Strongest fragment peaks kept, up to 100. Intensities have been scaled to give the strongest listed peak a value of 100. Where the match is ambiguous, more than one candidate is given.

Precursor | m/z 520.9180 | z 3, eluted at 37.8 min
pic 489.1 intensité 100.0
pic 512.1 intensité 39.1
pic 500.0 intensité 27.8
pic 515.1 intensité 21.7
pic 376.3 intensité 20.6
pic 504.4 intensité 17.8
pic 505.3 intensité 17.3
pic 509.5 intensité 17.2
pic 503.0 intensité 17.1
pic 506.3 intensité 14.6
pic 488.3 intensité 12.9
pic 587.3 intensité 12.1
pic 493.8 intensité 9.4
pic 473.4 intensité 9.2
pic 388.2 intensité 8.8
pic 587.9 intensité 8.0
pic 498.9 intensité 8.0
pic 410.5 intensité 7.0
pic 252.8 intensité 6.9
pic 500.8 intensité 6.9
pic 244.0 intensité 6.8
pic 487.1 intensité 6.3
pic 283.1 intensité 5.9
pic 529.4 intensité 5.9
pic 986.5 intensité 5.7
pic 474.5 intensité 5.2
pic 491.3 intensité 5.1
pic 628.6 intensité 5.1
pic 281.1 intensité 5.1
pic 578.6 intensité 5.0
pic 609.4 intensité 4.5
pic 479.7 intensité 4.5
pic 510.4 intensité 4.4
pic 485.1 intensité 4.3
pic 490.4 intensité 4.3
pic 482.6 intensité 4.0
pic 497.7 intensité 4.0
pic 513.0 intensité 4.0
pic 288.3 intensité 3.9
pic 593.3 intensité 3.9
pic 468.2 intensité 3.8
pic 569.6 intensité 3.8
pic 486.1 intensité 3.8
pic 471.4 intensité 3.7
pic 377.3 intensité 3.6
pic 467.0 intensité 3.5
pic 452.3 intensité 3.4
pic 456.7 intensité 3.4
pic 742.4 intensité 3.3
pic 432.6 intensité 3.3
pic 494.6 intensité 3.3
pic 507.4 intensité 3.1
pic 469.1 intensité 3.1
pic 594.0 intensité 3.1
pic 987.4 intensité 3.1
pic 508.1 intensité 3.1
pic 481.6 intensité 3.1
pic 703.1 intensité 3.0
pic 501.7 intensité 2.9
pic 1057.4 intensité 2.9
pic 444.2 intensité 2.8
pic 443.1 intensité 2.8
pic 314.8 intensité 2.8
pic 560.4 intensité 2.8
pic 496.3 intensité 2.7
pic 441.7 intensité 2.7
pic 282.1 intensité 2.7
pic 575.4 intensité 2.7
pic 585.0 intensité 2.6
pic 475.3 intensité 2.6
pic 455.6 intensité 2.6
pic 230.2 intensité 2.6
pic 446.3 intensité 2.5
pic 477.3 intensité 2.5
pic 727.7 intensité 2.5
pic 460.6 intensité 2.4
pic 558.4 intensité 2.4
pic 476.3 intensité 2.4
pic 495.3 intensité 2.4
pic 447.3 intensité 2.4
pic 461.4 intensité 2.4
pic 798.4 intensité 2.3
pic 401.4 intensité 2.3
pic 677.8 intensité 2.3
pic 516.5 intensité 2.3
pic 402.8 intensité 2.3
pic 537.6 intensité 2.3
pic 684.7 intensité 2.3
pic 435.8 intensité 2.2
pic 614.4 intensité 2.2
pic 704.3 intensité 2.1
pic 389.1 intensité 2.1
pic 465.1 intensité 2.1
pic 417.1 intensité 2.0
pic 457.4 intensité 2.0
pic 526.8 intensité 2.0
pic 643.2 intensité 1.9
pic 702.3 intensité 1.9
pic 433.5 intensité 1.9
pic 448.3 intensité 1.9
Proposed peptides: {"SGENPEQDEAQK(tmt)": "confident"}
Molecular formula: C60[13C]4H102N17[15N]O27
Precursor error: +3.5 ppm
Cleavages seen: 6 of 11
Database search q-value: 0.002
Source protein: Sterol O-acyltransferase 1 (Soat1, Q61263)
Taxon: Mus musculus
Neutral mass: 1559.732 Da
Order taken from the database: S1-N4, P5-E6, D8-E9
Fragment matches: 376.3 (y1); 504.4 (y2); 575.4 (y3); 587.3 (y8 2+); 388.2 (b4); 614.4 (b6); 742.4 (b7); 986.5 (b9); 493.8 (b9 2+); 1057.4 (b10); 515.1 (prec-H2O 3+); 377.3 (y1 isotope); 389.1 (b4 isotope); 987.4 (b9 isotope)

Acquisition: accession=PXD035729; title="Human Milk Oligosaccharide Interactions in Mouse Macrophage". The sample was sourced from Mus musculus. Digestion enzyme: trypsin. Which fragmentation method? CID. Fragments were measured at unit resolution, so match them within 0.5 m/z.